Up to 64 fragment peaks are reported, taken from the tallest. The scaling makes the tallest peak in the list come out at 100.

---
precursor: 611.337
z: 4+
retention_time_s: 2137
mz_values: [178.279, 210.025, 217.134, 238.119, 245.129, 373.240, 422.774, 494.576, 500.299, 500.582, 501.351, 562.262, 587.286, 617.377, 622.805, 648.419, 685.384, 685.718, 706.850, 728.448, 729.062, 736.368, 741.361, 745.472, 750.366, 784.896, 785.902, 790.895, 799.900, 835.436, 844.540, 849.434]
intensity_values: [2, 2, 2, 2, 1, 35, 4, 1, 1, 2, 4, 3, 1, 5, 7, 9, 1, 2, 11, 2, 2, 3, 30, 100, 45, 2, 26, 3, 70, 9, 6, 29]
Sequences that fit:
- REFEPASAREAPASVVPFVRVK	90%
PTMs: none
Matched intensity: 86%
Bonds covered: 9 of 21
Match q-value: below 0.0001
Organism: Homo sapiens
Fragment assignments: 217.134 PF-CO internal; 245.129 PF internal; 373.240 y6 2+; 422.774 y7 2+; 500.299 PFVR internal; 500.582 b14 3+; 501.351 y4; 562.262 b4; 587.286 b10 2+; 622.805 b11 2+; 648.419 y5; 706.850 b13 2+; 728.448 y6-NH3; 741.361 b14-H2O 2+; 745.472 y6; 750.366 b14 2+; 790.895 b15-H2O 2+; 799.900 b15 2+; 844.540 y7; 849.434 b16 2+

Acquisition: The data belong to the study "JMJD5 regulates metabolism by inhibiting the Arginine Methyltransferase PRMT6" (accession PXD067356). Organisms in this study: Homo sapiens and Mus musculus. Sample details: genotype: JMJD5 wild type. Proteins were subjected to digestion with trypsin. The peptide ions were fragmented by HCD; the mass spectrometer was Orbitrap Fusion Lumos.